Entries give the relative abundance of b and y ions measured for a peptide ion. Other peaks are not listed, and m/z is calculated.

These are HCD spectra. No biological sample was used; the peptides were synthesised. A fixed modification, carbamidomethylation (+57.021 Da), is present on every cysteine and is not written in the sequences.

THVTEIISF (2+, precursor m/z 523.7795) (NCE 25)
166.086 47 (y1); 239.114 4 (b2); 253.118 100 (y2)
338.182 5 (b3); 366.202 4 (y3); 397.724 4 (b7^2)
439.230 2 (b4); 441.240 11 (b8^2); 568.273 16 (b5)
681.357 80 (b6); 794.441 69 (b7); 881.473 19 (b8)

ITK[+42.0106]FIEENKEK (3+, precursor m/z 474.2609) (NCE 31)
147.113 19 (y1); 215.139 21 (b2); 259.650 3 (y4^2)
276.155 8 (y2); 324.172 2 (y5^2); 385.245 17 (b3)
404.250 13 (y3); 445.235 3 (y7^2); 518.293 30 (y4)
518.769 14 (y8^2); 532.313 26 (b4); 603.822 59 (y9^2)
647.336 41 (y5); 654.346 74 (y10^2); 776.378 80 (y6)
889.463 76 (y7); 1036.531 100 (y8)

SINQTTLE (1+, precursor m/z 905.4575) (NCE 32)
148.060 7 (y1); 201.123 85 (b2); 261.145 46 (y2)
315.166 100 (b3); 362.192 14 (y3); 443.225 87 (b4)
463.240 22 (y4); 544.273 59 (b5); 591.298 36 (y5)
645.320 19 (b6); 705.341 20 (y6); 758.404 7 (b7)

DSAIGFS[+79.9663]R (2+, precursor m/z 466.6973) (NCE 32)
175.119 49 (y1); 203.066 82 (b2); 274.103 90 (b3)
330.149 11 (y5^2); 342.117 6 (y2); 546.207 100 (y4)
659.291 40 (y5); 730.328 23 (y6)

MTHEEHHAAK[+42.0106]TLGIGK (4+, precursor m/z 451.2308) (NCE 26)
147.113 12 (y1); 204.134 50 (y2); 233.095 2 (b2)
244.166 5 (y5^2); 317.218 13 (y3); 374.240 100 (y4)
405.517 9 (b10^3); 439.200 16 (b11^3); 450.779 5 (y9^2)
487.201 13 (b8^2); 487.324 24 (y5); 499.197 2 (b4)
522.719 14 (b9^2); 523.943 5 (y14^3); 557.625 6 (y15^3)
588.372 8 (y6); 607.772 42 (b10^2); 628.240 2 (b5)
658.296 26 (b11^2); 743.349 1 (b13^2); 765.298 4 (b6)
973.394 1 (b8); 1044.432 2 (b9)

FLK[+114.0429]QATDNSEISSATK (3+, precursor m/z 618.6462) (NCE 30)
147.113 19 (y1); 248.160 24 (y2); 261.160 34 (b2)
319.198 11 (y3); 402.224 7 (b6^2); 406.230 24 (y4)
459.738 7 (b7^2); 493.262 100 (y5); 503.298 27 (b3)
560.275 6 (b9^2); 606.346 100 (y6); 631.356 8 (b4)
702.393 20 (b5); 735.388 58 (y7); 797.389 37 (y14^2)
803.441 12 (b6); 822.420 74 (y8); 853.931 7 (y15^2)
918.468 15 (b7); 936.463 23 (y9); 1032.511 6 (b8)
1051.490 36 (y10); 1152.538 9 (y11); 1223.575 10 (y12)

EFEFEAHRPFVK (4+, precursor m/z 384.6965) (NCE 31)
147.113 59 (y1); 245.655 6 (y4^2); 246.181 20 (y2)
261.826 6 (y6^3); 277.118 22 (b2); 285.505 9 (y7^3)
323.705 18 (y5^2); 377.542 17 (y9^3); 392.235 69 (y6^2)
393.250 12 (y3); 406.161 3 (b3); 427.753 100 (y7^2)
490.302 30 (y4); 492.275 56 (y8^2); 565.809 24 (y9^2)
630.330 7 (y10^2); 646.404 23 (y5); 783.462 12 (y6)
854.500 10 (y7); 983.542 3 (y8)